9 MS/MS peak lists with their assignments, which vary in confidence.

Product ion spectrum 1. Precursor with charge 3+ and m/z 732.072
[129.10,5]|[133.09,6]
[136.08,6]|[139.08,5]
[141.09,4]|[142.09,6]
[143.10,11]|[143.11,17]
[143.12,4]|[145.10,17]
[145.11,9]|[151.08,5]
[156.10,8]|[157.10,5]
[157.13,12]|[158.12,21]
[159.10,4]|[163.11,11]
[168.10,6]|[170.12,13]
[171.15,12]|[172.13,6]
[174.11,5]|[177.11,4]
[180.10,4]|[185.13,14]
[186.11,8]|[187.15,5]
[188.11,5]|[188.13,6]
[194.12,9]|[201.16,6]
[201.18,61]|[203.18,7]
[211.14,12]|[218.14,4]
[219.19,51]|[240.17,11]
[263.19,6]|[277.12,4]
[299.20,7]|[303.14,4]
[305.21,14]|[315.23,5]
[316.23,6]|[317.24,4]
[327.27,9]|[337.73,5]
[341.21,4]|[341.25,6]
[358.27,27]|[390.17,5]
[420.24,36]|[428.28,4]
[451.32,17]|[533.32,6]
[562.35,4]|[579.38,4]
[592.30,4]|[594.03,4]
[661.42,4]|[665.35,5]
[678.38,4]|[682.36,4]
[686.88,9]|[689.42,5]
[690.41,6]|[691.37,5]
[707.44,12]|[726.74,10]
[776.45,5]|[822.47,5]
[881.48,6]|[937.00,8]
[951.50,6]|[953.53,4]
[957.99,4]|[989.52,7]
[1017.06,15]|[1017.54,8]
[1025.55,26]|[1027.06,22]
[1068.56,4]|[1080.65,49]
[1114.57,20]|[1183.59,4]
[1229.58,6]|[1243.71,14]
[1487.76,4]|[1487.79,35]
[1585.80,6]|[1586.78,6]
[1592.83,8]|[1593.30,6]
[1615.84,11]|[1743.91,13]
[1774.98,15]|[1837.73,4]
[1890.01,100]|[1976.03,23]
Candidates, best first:
* [iTRAQ8plex]-DLK[iTRAQ8plex]DYEDQQK[iTRAQ8plex], firm
Calculated monoisotopic mass: 2193.2045 Da
Explained intensity: 27%
Peptide ends: one end was not made by the enzyme
Matched peaks:
m/z 136.08: imm. Y
m/z 305.21: tag ion
m/z 420.24: b1
m/z 451.32: y1
m/z 533.32: b2
m/z 562.35: y2-17
m/z 579.38: y2
m/z 661.42: int LK[iTRAQ8plex]D
m/z 678.38: b6-17^2
m/z 686.88: b6^2
m/z 689.42: y3-18
m/z 690.41: y3-17
m/z 707.44: y3
m/z 822.47: y4
m/z 951.50: y5
m/z 1080.65: b4
m/z 1114.57: y6
m/z 1229.58: y7
m/z 1243.71: b5
m/z 1487.79: b7
m/z 1615.84: b8
m/z 1743.91: b9
m/z 1774.98: y9

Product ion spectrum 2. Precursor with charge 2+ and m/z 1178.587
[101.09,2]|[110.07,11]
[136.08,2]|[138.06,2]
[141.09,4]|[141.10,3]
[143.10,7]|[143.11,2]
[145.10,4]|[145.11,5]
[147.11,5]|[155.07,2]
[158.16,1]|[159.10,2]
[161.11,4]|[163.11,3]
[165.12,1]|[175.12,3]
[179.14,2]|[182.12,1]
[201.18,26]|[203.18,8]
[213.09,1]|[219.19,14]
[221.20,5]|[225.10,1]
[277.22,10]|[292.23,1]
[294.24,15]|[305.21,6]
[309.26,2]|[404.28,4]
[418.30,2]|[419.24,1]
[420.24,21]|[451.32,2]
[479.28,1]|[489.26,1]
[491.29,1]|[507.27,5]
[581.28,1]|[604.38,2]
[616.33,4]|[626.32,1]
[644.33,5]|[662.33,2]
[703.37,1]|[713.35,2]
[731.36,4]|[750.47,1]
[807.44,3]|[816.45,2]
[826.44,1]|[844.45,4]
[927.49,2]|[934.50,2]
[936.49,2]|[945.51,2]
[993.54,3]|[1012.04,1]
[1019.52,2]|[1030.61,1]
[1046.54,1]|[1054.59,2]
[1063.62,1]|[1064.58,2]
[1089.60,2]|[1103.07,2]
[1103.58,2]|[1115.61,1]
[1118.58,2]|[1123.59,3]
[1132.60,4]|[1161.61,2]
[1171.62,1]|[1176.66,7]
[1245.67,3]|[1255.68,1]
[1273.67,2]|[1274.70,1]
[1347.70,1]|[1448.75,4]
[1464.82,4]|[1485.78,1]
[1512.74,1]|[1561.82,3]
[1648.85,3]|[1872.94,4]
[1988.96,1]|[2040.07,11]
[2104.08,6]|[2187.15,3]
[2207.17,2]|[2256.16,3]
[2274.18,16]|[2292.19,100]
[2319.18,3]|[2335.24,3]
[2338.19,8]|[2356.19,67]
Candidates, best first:
* [iTRAQ8plex]-DSHSLTTNIM[Oxidation]EILRGDFS, firm
Calculated monoisotopic mass: 2355.1683 Da
Explained intensity: 35%
Peptide ends: one end was not made by the enzyme
Matched peaks:
m/z 110.07: imm. H
m/z 305.21: tag ion
m/z 420.24: b1
m/z 479.28: a2
m/z 489.26: b2-18
m/z 507.27: b2
m/z 581.28: y5
m/z 616.33: a3
m/z 626.32: b3-18
m/z 644.33: b3
m/z 703.37: a4
m/z 713.35: b4-18
m/z 731.36: b4
m/z 807.44: y7
m/z 826.44: b5-18
m/z 844.45: b5
m/z 927.49: b6-18
m/z 936.49: y8
m/z 945.51: b6
m/z 1019.52: y9-64
m/z 1046.54: b7
m/z 1132.60: y10-64
m/z 1273.67: b9
m/z 1347.70: y12-64
m/z 1448.75: y13-64
m/z 1512.74: y13
m/z 1872.94: y17-64
m/z 2040.07: b16-64
m/z 2104.08: b16
m/z 2187.15: b17-64
m/z 2356.19: p

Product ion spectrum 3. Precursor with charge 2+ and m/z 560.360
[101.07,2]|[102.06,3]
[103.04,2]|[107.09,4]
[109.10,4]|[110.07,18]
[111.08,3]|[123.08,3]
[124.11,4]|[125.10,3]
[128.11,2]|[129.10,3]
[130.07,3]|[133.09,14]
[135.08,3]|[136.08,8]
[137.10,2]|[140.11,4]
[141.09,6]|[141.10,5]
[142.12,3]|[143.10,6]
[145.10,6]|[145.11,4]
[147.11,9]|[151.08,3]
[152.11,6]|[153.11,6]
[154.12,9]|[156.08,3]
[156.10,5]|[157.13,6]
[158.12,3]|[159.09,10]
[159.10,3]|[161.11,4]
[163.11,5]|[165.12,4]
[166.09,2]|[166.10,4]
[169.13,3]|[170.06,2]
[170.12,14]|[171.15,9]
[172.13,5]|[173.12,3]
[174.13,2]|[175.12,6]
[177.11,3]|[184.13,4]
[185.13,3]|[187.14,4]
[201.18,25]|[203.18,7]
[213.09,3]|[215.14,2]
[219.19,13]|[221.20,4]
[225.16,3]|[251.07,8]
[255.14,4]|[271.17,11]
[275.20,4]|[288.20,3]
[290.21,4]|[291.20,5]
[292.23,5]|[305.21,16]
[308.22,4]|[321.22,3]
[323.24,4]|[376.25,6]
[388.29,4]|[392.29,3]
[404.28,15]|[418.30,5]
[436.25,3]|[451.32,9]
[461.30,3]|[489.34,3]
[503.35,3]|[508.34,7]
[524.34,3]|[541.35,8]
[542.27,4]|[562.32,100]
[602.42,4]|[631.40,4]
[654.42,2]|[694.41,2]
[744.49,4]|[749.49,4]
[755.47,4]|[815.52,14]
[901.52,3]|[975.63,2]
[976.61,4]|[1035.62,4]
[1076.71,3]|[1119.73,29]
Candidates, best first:
* [iTRAQ8plex]-ALLFVPR, tentative
Matched peaks:
m/z 175.12: y1
m/z 255.14: y2-17
m/z 376.25: b1
m/z 489.34: b2
m/z 602.42: b3
m/z 631.40: y5
m/z 744.49: y6
m/z 749.49: b4
m/z 1119.73: p

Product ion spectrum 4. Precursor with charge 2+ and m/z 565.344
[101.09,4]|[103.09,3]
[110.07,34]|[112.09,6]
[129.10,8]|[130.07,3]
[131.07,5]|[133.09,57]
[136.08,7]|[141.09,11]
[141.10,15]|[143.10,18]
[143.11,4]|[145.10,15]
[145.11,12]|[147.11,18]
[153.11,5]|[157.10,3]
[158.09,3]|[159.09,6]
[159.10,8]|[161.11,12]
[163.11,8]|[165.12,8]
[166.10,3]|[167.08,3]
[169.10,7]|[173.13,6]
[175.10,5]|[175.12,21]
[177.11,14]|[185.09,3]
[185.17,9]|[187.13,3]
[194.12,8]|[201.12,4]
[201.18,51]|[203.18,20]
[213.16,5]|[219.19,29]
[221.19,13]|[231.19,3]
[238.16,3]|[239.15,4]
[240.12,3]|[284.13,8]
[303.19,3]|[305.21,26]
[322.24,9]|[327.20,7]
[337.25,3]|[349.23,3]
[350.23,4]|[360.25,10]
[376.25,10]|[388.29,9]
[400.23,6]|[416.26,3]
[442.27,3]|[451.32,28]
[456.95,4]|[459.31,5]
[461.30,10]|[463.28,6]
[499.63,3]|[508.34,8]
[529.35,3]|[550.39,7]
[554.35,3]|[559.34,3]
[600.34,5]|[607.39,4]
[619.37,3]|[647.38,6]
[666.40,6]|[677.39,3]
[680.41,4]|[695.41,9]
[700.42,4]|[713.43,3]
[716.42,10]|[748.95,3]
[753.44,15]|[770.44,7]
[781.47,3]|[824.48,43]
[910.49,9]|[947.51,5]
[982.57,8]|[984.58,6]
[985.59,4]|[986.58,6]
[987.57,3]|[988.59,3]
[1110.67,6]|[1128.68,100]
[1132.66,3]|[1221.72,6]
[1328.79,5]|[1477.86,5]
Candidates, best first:
* [iTRAQ8plex]-ASHLGLAR isolated at M+1, good
Calculated monoisotopic mass: 1127.6718 Da
Explained intensity: 24%
Matched peaks:
m/z 110.07: imm. H
m/z 112.09: imm. R-17
m/z 158.09: y1-17
m/z 175.12: y1
m/z 376.25: b1
m/z 416.26: y4
m/z 442.27: b6^2
m/z 463.28: b2
m/z 529.35: y5
m/z 600.34: b3
m/z 666.40: y6
m/z 695.41: b4-18
m/z 713.43: b4
m/z 753.44: y7
m/z 770.44: b5
m/z 1128.68: p

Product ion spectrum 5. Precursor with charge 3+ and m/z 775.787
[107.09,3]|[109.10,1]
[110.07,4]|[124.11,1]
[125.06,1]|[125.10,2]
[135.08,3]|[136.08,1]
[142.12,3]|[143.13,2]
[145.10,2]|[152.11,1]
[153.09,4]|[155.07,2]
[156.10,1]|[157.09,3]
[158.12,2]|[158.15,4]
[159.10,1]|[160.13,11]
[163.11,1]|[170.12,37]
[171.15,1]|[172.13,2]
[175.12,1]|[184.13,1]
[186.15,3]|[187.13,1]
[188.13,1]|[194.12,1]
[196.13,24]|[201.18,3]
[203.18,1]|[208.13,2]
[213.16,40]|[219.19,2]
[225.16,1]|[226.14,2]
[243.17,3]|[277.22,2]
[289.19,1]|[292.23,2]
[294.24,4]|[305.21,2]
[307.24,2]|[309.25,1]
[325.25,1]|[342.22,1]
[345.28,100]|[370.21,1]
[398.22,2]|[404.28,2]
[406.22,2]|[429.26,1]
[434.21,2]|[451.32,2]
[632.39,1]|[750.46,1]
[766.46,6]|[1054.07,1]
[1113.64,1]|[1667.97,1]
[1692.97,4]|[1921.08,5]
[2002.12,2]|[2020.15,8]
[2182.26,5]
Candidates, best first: unidentified

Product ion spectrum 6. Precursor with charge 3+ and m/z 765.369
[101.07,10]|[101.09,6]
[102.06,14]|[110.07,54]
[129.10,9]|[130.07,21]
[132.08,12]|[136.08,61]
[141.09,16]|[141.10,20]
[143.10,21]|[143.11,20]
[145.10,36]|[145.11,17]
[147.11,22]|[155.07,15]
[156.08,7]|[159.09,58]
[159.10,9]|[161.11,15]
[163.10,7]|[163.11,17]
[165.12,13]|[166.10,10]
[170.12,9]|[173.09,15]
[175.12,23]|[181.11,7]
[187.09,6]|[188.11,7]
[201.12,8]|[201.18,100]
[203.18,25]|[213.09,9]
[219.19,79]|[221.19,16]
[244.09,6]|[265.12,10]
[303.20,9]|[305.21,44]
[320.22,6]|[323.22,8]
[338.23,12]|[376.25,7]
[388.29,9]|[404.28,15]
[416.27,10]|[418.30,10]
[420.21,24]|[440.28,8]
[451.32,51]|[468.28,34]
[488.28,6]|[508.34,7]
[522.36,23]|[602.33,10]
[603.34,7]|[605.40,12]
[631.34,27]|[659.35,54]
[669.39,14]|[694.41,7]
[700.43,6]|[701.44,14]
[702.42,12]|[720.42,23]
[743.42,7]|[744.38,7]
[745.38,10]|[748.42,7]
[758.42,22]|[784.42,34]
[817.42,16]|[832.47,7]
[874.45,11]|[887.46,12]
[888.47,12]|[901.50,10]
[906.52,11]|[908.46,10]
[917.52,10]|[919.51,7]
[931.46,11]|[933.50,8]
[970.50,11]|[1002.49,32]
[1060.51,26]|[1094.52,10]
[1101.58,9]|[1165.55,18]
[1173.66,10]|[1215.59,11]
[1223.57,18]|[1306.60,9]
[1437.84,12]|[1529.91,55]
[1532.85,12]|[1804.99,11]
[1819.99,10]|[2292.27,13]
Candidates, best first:
* [iTRAQ8plex]-YYWGGQ[Deamidated]YTWDM[Oxidation]AK[iTRAQ8plex], good
Calculated monoisotopic mass: 2293.0975 Da
Explained intensity: 28%
Matched peaks:
m/z 136.08: imm. Y
m/z 159.09: imm. W
m/z 244.09: int GGQ[Deamidated]
m/z 305.21: tag ion
m/z 440.28: a1
m/z 451.32: y1
m/z 468.28: b1
m/z 522.36: y2
m/z 603.34: a2
m/z 631.34: b2
m/z 669.39: y3
m/z 720.42: y4-64
m/z 784.42: y4
m/z 817.42: b3
m/z 874.45: b4
m/z 931.46: b5
m/z 970.50: y5
m/z 1060.51: b6
m/z 1223.57: b7
m/z 1306.60: b8-18

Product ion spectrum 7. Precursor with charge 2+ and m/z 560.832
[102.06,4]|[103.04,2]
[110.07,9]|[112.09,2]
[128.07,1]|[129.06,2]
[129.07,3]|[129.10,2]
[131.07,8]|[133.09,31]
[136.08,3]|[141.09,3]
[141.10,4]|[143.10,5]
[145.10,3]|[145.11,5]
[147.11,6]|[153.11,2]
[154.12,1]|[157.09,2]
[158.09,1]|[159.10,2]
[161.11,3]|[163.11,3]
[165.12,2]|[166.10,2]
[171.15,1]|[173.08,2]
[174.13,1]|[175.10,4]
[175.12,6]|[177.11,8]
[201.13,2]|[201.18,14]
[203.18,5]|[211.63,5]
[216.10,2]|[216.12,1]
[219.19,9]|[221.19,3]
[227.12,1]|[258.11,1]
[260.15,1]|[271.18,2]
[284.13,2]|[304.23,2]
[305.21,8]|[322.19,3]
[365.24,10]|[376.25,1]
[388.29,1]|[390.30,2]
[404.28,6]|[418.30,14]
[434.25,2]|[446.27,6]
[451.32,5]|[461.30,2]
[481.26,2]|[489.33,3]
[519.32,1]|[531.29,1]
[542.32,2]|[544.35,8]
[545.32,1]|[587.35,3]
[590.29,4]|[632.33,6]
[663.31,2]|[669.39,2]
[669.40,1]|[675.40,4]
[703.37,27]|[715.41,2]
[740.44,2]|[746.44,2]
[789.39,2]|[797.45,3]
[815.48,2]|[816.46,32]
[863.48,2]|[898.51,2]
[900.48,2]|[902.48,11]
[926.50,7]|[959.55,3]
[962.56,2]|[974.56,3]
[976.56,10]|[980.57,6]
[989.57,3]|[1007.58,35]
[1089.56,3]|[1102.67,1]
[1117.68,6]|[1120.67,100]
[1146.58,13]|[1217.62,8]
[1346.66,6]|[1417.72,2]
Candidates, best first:
* [iTRAQ8plex]-IAGEASRL, tentative
Matched peaks:
m/z 102.06: imm. E
m/z 112.09: imm. R-17
m/z 271.18: y2-17
m/z 305.21: tag ion
m/z 390.30: a1
m/z 418.30: b1
m/z 446.27: y4
m/z 489.33: b2
m/z 632.33: y6
m/z 675.40: b4
m/z 703.37: y7
m/z 746.44: b5
m/z 989.57: b7
m/z 1120.67: p

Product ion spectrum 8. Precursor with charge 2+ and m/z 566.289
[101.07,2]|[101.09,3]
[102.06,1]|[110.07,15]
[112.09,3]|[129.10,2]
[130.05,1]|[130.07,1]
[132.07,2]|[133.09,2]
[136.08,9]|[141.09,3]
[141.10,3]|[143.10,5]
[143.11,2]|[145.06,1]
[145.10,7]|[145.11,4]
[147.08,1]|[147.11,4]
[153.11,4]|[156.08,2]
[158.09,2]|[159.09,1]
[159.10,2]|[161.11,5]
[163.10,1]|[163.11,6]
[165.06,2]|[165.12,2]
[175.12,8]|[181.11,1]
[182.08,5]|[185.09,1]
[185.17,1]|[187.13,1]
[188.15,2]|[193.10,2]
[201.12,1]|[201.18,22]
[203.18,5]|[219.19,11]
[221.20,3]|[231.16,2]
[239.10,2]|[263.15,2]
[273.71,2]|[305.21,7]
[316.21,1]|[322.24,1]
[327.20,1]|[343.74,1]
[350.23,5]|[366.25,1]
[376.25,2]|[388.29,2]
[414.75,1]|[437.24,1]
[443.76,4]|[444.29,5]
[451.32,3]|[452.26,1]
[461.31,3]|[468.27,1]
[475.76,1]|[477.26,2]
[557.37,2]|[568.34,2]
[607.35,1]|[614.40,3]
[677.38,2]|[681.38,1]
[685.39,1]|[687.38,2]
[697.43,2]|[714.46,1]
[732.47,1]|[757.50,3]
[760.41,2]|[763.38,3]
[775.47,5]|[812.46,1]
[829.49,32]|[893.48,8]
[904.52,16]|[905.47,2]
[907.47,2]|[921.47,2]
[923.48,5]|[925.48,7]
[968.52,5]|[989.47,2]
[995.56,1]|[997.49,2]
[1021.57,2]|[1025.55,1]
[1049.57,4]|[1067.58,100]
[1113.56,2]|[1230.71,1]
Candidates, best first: not identified

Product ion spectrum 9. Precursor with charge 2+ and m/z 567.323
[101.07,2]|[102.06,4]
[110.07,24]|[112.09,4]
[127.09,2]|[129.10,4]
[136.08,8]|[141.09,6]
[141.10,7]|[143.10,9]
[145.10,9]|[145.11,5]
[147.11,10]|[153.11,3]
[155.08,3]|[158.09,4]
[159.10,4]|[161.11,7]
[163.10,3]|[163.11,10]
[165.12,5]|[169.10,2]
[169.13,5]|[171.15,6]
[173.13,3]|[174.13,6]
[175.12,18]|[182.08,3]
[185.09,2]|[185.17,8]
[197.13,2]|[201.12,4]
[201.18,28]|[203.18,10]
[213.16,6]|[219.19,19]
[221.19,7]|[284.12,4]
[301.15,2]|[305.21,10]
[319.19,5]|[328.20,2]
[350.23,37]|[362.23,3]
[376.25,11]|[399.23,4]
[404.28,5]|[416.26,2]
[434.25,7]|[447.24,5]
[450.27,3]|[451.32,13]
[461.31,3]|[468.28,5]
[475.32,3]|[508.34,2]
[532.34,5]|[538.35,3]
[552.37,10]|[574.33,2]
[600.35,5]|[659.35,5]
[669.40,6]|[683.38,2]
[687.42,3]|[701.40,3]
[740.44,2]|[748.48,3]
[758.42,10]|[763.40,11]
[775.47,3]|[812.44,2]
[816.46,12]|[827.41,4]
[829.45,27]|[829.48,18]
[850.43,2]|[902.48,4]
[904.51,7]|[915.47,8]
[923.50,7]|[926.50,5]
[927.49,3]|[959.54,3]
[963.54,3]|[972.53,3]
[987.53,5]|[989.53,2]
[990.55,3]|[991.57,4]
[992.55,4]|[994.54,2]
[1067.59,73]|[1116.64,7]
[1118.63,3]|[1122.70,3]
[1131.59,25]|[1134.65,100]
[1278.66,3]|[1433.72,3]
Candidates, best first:
* [iTRAQ8plex]-AVGGEALGR, speculative
Matched peaks:
m/z 102.06: imm. E
m/z 112.09: imm. R-17
m/z 158.09: y1-17
m/z 175.12: y1
m/z 305.21: tag ion
m/z 328.20: y3-17
m/z 376.25: b1
m/z 399.23: y4-17
m/z 416.26: y4
m/z 475.32: b2
m/z 532.34: b3
m/z 659.35: y7
m/z 758.42: y8
m/z 959.54: b8

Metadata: Sample source (organism): Homo sapiens. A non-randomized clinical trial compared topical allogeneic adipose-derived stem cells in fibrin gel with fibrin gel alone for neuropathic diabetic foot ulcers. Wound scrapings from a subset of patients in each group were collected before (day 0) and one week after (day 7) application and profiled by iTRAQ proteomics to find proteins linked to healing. Proteins were cut into peptides with trypsin. Acquired on Q Exactive. Fragment m/z values are singly charged equivalents where a charge could be assigned, and as recorded otherwise.